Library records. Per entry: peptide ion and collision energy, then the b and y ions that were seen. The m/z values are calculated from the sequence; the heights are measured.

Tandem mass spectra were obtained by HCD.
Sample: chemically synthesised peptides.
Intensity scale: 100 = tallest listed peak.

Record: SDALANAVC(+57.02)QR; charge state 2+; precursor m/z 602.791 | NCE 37
'175.119','23' "y1+"
'203.066','63' "b2+"
'274.103','91' "b3+"
'303.178','9' "y2+"
'387.187','8' "b4+"
'458.225','2' "b5+"
'463.208','30' "y3+"
'562.277','34' "y4+"
'572.267','1' "b6+"
'633.314','34' "y5+"
'643.305','3' "b7+"
'747.357','74' "y6+"
'818.394','100' "y7+"
'931.478','18' "y8+"
'1002.515','8' "y9+"

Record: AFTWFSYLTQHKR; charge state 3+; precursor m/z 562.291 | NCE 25
'175.119','3' "y1+"
'219.113','17' "b2+"
'320.160','7' "b3+"
'473.267','3' "y7++"
'516.783','12' "y8++"
'590.317','45' "y9++"
'669.379','3' "y5+"
'683.357','41' "y10++"
'733.881','100' "y11++"
'782.463','2' "y6+"
'807.415','6' "y12++"
'1032.558','2' "y8+"
'1179.627','1' "y9+"

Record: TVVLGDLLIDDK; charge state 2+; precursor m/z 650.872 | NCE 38
'147.113','7' "y1+"
'201.123','100' "b2+"
'262.140','26' "y2+"
'300.192','24' "b3+"
'377.167','29' "y3+"
'413.276','1' "b4+"
'470.297','4' "b5+"
'490.251','28' "y4+"
'585.324','1' "b6+"
'603.335','15' "y5+"
'698.408','1' "b7+"
'716.419','12' "y6+"
'831.446','5' "y7+"
'888.467','32' "y8+"
'1001.551','20' "y9+"
'1100.620','15' "y10+"

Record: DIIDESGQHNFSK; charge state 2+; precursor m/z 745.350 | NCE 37
'147.113','14' "y1+"
'229.118','100' "b2+"
'234.145','24' "y2+"
'342.202','7' "b3+"
'381.213','9' "y3+"
'409.201','3' "y7++"
'452.717','5' "y8++"
'457.229','3' "b4+"
'495.256','25' "y4+"
'574.752','5' "y10++"
'586.272','2' "b5+"
'631.294','3' "y11++"
'632.315','32' "y5+"
'730.325','2' "b7+"
'760.374','2' "y6+"
'817.395','15' "y7+"
'904.427','26' "y8+"
'1033.470','14' "y9+"
'1148.497','31' "y10+"
'1261.581','10' "y11+"

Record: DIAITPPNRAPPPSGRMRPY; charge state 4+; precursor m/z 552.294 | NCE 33
'182.081','6' "y1+"
'229.118','18' "b2+"
'279.134','1' "y2+"
'300.155','10' "b3+"
'390.203','1' "y6++"
'413.239','1' "b4+"
'514.287','1' "b5+"
'530.771','1' "y9++"
'532.612','2' "y14+++"
'564.963','21' "y15+++"
'579.298','2' "y10++"
'598.646','38' "y16+++"
'614.816','1' "y11++"
'622.343','1' "b12++"
'636.340','29' "y17+++"
'660.020','100' "y18+++"
'846.941','1' "y15++"
'866.430','1' "y7+"
'897.465','1' "y16++"

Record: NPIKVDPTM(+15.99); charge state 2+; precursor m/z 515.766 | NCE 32
'166.053','100' "y1+"
'212.103','7' "b2+"
'267.101','16' "y2+"
'325.187','19' "b3+"
'334.192','1' "b6++"
'364.154','43' "y3+"
'382.719','1' "b7++"
'433.243','1' "b8++"
'453.282','4' "b4+"
'458.744','30' "y8++"
'479.181','11' "y4+"
'552.350','8' "b5+"
'578.249','4' "y5+"
'667.377','15' "b6+"
'706.344','28' "y6+"
'764.430','2' "b7+"
'819.428','21' "y7+"
'865.478','8' "b8+"
'916.481','5' "y8+"

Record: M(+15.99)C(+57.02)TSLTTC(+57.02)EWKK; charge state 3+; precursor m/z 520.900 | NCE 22
'147.113','24' "y1+"
'275.208','6' "y2+"
'308.073','19' "b2+"
'426.208','14' "y6++"
'476.731','33' "y7++"
'533.273','12' "y8++"
'576.790','34' "y9++"
'627.313','100' "y10++"
'707.329','55' "y11++"
'750.360','11' "y5+"
'851.408','17' "y6+"

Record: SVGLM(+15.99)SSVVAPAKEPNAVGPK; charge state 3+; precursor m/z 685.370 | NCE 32
'147.113','18' "y1+"
'187.108','53' "b2+"
'244.129','47' "b3+"
'244.166','18' "y2+"
'301.187','27' "y3+"
'357.213','11' "b4+"
'400.255','4' "y4+"
'470.267','10' "y9++"
'554.311','50' "y11++"
'589.830','33' "y12++"
'591.281','10' "b6+"
'639.364','18' "y13++"
'682.388','52' "y7+"
'688.898','16' "y14++"
'732.414','17' "y15++"
'775.930','56' "y16++"
'811.431','22' "y8+"
'849.448','44' "y17++"
'934.501','43' "y19++"
'939.526','14' "y9+"
'1010.563','10' "y10+"
'1107.616','100' "y11+"
'1178.653','33' "y12+"
'1277.721','16' "y13+"

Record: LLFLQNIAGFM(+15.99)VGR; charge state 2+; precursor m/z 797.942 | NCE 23
'175.119','5' "y1+"
'227.175','18' "b2+"
'232.140','20' "y2+"
'331.209','11' "y3+"
'374.244','36' "b3+"
'478.244','18' "y4+"
'487.328','14' "b4+"
'554.782','4' "y10++"
'611.324','11' "y11++"
'615.386','16' "b5+"
'625.313','9' "y5+"
'682.334','59' "y6+"
'684.858','46' "y12++"
'729.429','15' "b6+"
'741.400','4' "y13++"
'753.371','100' "y7+"
'842.513','30' "b7+"
'866.455','23' "y8+"
'913.551','17' "b8+"
'970.572','3' "b9+"
'980.498','42' "y9+"
'1108.557','34' "y10+"
'1117.641','6' "b10+"
'1221.641','15' "y11+"
'1264.676','4' "b11+"
'1363.744','7' "b12+"
'1368.709','8' "y12+"
'1420.766','2' "b13+"

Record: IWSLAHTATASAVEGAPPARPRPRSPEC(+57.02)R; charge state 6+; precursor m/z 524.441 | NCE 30
'175.119','4' "y1+"
'300.171','12' "b2+"
'335.150','5' "y2+"
'354.695','1' "b6++"
'387.203','2' "b3+"
'451.219','1' "y7++"
'491.261','2' "b9++"
'493.597','2' "y12+++"
'525.948','19' "y13+++"
'526.780','3' "b10++"
'529.270','1' "y8++"
'549.627','5' "y14+++"
'568.634','65' "y15+++"
'570.296','5' "b11++"
'611.648','100' "y16+++"
'644.671','33' "y17+++"
'663.350','2' "b20+++"
'668.350','12' "y18+++"
'691.365','2' "y11++"
'697.361','9' "y19+++"
'754.722','3' "y21+++"
'778.401','2' "y22+++"
'788.418','1' "y13++"
'812.084','2' "y23+++"

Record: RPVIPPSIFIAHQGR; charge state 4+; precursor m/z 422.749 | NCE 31
'175.119','10' "y1+"
'232.140','7' "y2+"
'249.133','8' "y4++"
'254.161','7' "b2+"
'282.187','3' "b5++"
'284.651','5' "y5++"
'341.193','5' "y6++"
'353.230','67' "b3+"
'360.199','15' "y3+"
'375.877','9' "y10+++"
'408.228','23' "y11+++"
'414.727','15' "y7++"
'466.314','100' "b4+"
'471.269','9' "y8++"
'497.258','27' "y4+"
'514.785','10' "y9++"
'563.312','32' "y10++"
'568.295','40' "y5+"
'611.838','19' "y11++"
'681.379','22' "y6+"
'828.448','28' "y7+"
'941.532','6' "y8+"
'1028.564','9' "y9+"
'1125.616','3' "y10+"